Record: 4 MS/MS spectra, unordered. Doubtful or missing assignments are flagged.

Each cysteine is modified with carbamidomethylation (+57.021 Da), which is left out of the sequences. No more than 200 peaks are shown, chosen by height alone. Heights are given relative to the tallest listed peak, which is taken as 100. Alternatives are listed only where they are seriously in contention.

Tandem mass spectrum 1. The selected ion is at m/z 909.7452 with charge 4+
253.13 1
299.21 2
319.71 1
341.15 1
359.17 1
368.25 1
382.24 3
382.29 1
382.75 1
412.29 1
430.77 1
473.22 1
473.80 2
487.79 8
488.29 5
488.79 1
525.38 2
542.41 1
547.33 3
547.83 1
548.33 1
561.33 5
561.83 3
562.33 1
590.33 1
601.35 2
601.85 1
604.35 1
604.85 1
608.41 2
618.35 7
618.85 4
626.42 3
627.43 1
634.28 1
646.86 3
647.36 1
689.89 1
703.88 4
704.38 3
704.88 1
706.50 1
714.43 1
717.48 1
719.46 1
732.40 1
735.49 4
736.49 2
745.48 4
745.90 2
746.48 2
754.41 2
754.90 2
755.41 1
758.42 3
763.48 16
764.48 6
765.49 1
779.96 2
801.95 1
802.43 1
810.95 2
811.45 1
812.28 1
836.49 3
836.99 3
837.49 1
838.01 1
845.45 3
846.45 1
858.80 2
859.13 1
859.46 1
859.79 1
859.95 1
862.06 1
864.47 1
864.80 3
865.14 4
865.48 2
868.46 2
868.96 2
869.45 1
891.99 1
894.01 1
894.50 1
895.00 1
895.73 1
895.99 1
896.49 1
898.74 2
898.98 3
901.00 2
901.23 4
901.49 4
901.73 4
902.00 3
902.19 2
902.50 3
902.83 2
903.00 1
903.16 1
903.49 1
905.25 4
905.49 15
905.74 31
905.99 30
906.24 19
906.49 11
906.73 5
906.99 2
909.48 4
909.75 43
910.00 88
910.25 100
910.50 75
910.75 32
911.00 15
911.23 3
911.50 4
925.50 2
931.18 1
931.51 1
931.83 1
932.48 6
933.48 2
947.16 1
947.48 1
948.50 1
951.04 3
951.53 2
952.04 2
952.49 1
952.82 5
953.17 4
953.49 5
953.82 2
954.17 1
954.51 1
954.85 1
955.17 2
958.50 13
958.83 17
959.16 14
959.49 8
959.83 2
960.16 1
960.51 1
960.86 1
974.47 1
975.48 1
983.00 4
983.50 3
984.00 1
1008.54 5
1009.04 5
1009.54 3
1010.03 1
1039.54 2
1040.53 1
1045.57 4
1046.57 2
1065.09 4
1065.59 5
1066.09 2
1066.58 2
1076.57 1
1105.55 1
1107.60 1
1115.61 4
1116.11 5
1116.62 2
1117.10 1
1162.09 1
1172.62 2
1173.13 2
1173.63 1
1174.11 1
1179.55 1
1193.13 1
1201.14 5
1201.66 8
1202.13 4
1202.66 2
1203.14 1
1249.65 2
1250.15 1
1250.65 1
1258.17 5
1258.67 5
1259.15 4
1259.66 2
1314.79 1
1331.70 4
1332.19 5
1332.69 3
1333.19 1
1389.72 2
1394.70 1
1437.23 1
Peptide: not identified

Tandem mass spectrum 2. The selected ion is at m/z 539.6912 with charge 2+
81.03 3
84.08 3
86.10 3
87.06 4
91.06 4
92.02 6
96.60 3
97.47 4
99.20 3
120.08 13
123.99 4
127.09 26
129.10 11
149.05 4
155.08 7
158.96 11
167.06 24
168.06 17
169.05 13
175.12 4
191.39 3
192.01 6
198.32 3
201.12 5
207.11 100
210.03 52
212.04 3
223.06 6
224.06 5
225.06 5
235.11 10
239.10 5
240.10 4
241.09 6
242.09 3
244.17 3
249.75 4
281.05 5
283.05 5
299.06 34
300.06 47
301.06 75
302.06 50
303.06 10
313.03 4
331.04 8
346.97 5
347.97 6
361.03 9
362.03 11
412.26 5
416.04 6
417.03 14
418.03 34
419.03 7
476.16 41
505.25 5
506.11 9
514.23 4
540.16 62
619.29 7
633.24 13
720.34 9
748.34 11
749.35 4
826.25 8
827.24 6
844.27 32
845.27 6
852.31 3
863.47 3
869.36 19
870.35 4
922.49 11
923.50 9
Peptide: no peptide assigned

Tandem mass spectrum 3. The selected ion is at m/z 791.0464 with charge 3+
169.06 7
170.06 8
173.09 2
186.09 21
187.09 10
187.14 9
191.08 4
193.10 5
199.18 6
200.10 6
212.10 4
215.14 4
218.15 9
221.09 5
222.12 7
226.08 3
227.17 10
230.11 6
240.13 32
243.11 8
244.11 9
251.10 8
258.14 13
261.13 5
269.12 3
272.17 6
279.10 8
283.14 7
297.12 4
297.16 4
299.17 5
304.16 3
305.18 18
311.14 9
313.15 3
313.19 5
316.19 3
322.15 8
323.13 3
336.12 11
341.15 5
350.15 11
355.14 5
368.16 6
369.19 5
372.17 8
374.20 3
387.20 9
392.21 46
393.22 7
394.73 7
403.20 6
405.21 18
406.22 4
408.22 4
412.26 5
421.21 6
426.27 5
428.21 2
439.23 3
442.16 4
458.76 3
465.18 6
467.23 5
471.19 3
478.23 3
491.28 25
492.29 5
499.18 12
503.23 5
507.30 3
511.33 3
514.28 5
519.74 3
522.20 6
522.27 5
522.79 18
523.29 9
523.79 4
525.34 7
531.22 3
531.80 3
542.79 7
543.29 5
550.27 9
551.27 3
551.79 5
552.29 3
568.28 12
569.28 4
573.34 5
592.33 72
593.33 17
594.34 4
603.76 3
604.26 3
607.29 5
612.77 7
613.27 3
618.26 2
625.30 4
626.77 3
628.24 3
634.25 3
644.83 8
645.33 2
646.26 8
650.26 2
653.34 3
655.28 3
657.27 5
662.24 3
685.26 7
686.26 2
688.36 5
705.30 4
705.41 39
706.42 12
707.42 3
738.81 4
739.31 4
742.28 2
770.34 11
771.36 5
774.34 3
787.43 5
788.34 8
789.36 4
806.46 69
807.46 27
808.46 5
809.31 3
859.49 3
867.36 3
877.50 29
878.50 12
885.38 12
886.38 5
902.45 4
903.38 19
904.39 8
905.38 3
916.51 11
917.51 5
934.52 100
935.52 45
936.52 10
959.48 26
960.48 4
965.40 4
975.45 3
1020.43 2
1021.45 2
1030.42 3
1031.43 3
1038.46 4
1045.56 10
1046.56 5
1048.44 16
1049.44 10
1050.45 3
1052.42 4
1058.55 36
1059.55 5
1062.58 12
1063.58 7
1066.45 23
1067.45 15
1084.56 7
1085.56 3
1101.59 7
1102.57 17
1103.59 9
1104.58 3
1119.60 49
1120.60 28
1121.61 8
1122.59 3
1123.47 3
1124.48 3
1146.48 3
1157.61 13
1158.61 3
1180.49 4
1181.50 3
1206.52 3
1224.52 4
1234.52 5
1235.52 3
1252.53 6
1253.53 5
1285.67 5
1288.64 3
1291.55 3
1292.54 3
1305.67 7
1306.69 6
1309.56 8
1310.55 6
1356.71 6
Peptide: no peptide assigned

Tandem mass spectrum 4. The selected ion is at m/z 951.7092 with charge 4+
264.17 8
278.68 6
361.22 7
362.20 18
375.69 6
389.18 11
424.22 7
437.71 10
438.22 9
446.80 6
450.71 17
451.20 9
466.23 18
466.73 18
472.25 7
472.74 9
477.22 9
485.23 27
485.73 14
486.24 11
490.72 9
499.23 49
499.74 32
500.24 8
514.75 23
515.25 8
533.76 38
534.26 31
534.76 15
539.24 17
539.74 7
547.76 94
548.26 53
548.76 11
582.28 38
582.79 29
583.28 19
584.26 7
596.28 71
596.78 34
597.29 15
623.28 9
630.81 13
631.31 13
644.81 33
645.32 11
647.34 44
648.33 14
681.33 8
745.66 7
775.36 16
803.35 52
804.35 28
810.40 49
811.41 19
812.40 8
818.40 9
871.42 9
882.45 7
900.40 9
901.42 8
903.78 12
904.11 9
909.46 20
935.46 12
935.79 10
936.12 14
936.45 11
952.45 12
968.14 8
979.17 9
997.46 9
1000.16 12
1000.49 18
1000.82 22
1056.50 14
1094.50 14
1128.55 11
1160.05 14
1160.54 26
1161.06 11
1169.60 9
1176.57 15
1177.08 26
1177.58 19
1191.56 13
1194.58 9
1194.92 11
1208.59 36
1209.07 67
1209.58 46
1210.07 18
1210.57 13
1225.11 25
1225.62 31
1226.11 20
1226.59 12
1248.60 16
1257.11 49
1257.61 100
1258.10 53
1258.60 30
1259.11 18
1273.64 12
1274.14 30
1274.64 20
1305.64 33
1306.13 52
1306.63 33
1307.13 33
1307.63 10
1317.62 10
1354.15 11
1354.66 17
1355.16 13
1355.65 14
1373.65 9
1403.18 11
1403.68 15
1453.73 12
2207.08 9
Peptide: none found

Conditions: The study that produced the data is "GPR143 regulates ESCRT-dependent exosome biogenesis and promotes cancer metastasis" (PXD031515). Taxon: Homo sapiens. The instrument used was Q Exactive. The fragment scans are low resolution (about ±0.5 m/z).